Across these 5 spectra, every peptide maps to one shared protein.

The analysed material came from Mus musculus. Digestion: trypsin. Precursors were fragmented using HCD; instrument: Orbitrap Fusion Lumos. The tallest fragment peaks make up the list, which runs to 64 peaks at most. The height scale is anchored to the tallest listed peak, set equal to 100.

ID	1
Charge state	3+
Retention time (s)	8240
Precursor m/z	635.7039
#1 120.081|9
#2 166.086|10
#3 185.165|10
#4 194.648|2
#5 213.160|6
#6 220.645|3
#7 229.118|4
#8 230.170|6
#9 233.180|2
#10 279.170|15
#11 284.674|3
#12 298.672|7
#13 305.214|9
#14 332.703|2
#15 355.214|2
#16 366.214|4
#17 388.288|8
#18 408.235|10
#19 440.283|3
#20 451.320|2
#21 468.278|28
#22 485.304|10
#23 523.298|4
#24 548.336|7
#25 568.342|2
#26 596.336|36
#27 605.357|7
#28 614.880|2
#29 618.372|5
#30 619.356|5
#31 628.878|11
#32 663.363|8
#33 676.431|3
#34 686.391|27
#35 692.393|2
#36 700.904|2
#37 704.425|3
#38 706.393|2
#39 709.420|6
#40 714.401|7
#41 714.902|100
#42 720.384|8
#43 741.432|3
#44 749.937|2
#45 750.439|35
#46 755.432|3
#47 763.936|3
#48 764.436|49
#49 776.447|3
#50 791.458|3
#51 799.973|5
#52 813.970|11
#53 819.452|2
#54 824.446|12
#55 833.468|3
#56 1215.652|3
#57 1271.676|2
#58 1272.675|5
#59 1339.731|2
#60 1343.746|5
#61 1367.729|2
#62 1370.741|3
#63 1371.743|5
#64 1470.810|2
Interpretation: [TMTpro]-YQLDK[TMTpro]DGVVLF
Posterior probability: 99%
Peak annotations:
120.081 → Imm-F
166.086 → y1
185.165 → int VL-CO
213.160 → int VL
229.118 → int LD
279.170 → y2
305.214 → tag ion
440.283 → a1
468.278 → b1
548.336 → int DK[TMTpro]
568.342 → a2
596.336 → b2
605.357 → int K[TMTpro]DG
628.878 → b5++
663.363 → int DK[TMTpro]D
686.391 → b6++
692.393 → b3-NH3
704.425 → int K[TMTpro]DGV
706.393 → b7-NH3++
709.420 → b3
714.902 → b7++
720.384 → int DK[TMTpro]DG
755.432 → b8-H2O++
764.436 → b8++
776.447 → int LDK[TMTpro]D
813.970 → b9++
824.446 → b4

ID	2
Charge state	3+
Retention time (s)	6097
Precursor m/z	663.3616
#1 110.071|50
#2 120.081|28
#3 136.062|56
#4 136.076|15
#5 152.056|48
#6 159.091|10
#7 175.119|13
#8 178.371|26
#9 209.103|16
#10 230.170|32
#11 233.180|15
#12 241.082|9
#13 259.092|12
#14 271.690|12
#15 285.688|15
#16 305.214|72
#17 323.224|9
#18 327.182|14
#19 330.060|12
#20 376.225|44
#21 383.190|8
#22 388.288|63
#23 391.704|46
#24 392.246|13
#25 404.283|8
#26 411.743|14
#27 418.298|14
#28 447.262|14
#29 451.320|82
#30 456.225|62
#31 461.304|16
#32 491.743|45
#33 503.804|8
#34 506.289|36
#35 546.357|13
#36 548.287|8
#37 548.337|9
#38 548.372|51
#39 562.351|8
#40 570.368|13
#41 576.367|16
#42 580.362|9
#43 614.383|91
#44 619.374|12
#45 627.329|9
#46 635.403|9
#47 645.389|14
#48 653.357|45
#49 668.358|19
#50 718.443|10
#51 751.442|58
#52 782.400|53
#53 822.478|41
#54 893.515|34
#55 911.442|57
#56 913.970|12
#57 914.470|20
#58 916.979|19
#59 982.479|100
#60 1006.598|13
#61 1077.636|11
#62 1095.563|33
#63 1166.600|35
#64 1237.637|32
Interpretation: [TMTpro]-SNFEEALAAHK[TMTpro]Y
Posterior probability: 99%
Peak annotations:
110.071 → Imm-H
120.081 → Imm-F
136.076 → Imm-Y
209.103 → int AH
241.082 → int EE-H2O
259.092 → int EE
305.214 → tag ion
376.225 → y3++
392.246 → b1
411.743 → y4++
447.262 → y5++
503.804 → y6++
506.289 → b2
570.368 → int HK[TMTpro]
614.383 → y2
653.357 → b3
668.358 → y9++
751.442 → y3
782.400 → b4
822.478 → y4
893.515 → y5
911.442 → b5
982.479 → b6
1006.598 → y6
1077.636 → y7
1095.563 → b7
1166.600 → b8
1237.637 → b9

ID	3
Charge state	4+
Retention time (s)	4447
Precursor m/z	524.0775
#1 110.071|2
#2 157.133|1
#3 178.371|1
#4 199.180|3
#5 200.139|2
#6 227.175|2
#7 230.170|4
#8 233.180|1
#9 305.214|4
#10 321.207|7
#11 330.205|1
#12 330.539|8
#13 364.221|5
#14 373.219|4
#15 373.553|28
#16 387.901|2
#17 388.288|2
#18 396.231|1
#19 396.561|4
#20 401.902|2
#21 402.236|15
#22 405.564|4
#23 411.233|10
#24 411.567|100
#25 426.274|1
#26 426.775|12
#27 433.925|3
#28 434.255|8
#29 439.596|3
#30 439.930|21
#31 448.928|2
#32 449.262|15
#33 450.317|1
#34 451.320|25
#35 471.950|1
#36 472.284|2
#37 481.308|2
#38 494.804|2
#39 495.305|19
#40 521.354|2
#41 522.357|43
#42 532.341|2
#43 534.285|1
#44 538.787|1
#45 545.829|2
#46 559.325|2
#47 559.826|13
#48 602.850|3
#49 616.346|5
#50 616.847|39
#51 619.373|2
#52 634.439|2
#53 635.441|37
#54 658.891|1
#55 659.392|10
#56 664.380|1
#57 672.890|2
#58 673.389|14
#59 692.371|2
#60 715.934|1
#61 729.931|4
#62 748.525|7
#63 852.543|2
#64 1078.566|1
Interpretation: [TMTpro]-K[TMTpro]DHENIIIAK[TMTpro]
Posterior probability: 99%
Peak annotations:
110.071 → Imm-H
199.180 → int II-CO
227.175 → int II
305.214 → tag ion
330.539 → b3+++
373.553 → b4+++
411.567 → b5+++
426.775 → b2++
449.262 → b6+++
451.320 → y1
495.305 → b3++
522.357 → y2
559.826 → b4++
616.847 → b5++
635.441 → y3
664.380 → b6-H2O++
673.389 → b6++
729.931 → b7++
748.525 → y4
852.543 → b2

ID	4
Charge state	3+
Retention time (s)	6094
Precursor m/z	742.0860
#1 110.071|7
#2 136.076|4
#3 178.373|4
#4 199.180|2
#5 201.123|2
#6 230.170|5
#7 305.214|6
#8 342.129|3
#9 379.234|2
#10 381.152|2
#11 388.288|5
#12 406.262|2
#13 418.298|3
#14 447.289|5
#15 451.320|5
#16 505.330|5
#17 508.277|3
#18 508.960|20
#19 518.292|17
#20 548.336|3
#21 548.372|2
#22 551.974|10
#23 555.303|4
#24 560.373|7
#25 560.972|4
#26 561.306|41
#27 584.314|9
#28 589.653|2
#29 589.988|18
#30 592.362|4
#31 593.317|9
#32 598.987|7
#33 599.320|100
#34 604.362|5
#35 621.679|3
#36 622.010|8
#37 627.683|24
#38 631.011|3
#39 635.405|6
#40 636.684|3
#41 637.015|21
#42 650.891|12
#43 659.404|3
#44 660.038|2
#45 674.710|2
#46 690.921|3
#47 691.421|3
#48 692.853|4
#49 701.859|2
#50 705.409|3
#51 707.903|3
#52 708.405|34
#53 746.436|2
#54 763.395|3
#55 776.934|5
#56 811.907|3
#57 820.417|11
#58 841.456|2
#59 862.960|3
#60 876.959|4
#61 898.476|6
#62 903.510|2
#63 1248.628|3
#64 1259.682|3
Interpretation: [TMTpro]-LGETYK[TMTpro]DHENIIIA
Posterior probability: 99%
Peak annotations:
110.071 → Imm-H
136.076 → Imm-Y
305.214 → tag ion
418.298 → b1
604.362 → b3
650.891 → b6++
705.409 → b4
708.405 → b7++
776.934 → b8++
841.456 → b9++
898.476 → b10++

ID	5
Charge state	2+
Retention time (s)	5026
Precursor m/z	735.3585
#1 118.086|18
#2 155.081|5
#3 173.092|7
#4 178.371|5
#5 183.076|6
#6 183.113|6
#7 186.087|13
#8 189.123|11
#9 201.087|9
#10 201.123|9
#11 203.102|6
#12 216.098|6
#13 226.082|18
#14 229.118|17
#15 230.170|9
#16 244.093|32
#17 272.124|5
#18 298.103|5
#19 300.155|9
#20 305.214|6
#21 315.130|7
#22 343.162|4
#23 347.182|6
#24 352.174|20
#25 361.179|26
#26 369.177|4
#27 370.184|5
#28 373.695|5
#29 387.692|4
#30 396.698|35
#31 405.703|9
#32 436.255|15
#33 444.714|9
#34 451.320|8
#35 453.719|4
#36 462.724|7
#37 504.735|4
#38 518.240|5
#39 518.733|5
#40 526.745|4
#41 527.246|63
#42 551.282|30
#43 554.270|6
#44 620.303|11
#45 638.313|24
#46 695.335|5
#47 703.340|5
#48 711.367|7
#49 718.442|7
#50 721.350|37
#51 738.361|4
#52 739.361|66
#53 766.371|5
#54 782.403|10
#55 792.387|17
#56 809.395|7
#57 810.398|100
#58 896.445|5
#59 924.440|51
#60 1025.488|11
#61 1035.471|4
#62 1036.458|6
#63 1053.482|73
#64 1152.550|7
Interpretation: [TMTpro]-MDSTANEVEAV
Posterior probability: 99%
Peak annotations:
118.086 → y1
155.081 → int TA-H2O
173.092 → int TA
183.076 → int EA-H2O
186.087 → int AN
189.123 → y2
201.087 → int EA
201.123 → int EV-CO
216.098 → int NE-CO
226.082 → int NE-H2O
229.118 → int EV
244.093 → int NE
300.155 → y3-H2O
305.214 → tag ion
315.130 → int ANE
343.162 → int NEV
436.255 → b1
551.282 → b2
620.303 → b3-H2O
638.313 → b3
711.367 → a4
721.350 → b4-H2O
739.361 → b4
782.403 → a5
792.387 → b5-H2O
810.398 → b5
896.445 → a6
924.440 → b6
1025.488 → a7
1035.471 → b7-H2O
1036.458 → b7-NH3
1053.482 → b7
1152.550 → b8

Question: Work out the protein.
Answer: Protein disulfide-isomerase (P4hb, P09103).

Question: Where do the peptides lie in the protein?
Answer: SNFEEALAAHKY (34-45), YQLDKDGVVLF (198-208), LGETYKDHENIIIA (412-425), KDHENIIIAK (417-426), MDSTANEVEAV (427-437).

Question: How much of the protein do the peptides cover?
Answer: That is 49 of 509 residues, so 10%.